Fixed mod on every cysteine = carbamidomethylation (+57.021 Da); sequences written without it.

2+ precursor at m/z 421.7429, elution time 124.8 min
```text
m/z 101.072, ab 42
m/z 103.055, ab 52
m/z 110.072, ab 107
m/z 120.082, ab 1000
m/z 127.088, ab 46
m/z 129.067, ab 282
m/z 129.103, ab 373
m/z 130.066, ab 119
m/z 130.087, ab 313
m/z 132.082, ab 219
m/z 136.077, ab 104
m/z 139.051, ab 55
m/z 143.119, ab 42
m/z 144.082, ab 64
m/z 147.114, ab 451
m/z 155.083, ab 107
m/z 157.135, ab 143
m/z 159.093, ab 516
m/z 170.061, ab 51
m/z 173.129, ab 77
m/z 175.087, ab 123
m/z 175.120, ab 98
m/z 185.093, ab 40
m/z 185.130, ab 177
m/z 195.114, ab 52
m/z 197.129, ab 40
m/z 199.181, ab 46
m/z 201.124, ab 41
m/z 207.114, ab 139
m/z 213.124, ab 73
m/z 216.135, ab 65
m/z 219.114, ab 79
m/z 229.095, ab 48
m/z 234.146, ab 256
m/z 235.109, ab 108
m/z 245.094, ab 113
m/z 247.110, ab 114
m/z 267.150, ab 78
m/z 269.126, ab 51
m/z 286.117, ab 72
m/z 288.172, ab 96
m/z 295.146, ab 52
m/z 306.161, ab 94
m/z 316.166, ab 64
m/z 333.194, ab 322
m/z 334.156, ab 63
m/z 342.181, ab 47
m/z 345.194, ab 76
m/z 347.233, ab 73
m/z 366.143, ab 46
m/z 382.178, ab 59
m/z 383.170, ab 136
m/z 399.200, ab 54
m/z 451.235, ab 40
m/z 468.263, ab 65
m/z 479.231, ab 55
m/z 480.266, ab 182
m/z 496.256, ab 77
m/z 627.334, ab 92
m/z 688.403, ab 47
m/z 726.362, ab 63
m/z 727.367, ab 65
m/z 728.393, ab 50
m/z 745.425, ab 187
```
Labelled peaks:
- a2, 127.09
- y1-H2O, 129.10
- y1-NH3, 130.09
- y1, 147.11
- b2, 155.08
- y2-H2O, 216.14
- y2, 234.15
- b3, 269.13
- internal GNN, 286.12
- internal NNL, 342.18
- y3, 347.23
- b4-NH3, 366.14
- b4, 383.17
- internal GNNL, 399.20
- a5, 468.26
- b5-NH3, 479.23
- b5, 496.26
- y6, 688.40
- y7-NH3, 728.39
- y7, 745.43
Assignment: PGNNLLSK 99%
PTMs: none; Intensity explained: 32%; Cleavages seen: 7 of 7; Protein's organism: Candida albicans; Order not shown by the fragments: none

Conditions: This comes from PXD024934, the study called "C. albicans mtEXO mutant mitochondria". The sample originates from Candida albicans. The sample: material: isolated mitochondria; extract: FASP trypsin digest. The protease used was trypsin. Tandem mass spectra were obtained on LTQ Orbitrap Elite by means of HCD fragmentation.